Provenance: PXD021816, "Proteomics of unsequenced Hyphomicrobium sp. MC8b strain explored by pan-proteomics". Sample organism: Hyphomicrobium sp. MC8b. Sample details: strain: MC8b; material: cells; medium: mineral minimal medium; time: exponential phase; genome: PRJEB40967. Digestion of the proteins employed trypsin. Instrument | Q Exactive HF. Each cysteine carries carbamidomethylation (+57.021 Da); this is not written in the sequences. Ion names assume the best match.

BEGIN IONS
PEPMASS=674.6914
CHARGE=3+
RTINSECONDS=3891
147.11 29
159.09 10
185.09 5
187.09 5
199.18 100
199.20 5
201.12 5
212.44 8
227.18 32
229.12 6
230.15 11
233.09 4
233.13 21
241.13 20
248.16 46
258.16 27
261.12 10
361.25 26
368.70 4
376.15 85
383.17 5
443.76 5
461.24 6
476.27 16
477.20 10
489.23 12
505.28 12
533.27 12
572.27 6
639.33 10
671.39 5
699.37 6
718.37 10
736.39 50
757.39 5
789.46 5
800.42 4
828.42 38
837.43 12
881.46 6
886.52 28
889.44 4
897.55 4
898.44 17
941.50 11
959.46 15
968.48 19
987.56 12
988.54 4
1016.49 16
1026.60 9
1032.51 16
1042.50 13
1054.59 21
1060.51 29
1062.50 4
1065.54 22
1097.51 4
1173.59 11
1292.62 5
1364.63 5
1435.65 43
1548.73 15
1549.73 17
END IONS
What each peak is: {"a2": 199.18, "internal PYD": 376.15, "y6": 736.39, "y2": 248.16, "b2": 227.18, "y1": 147.11, "y3": 361.25, "b10": 1054.59, "y8": 968.48, "y16^2": 898.44, "y4": 476.27, "internal PYDL": 489.23, "y7": 837.43, "y2-H2O": 230.15, "y6-H2O": 718.37, "y5": 639.33, "internal TPYD": 477.20, "y16-H2O^2": 889.44, "y9": 1097.51, "y6^2": 368.70}
Sequence: ILAGDRVTVEMTPYDLTK - very high
Mods: none
Formula: C89H148N22O29S
Theoretical neutral mass: 2021.0503 Da
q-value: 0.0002
Residues whose order the peaks leave open: A3-V9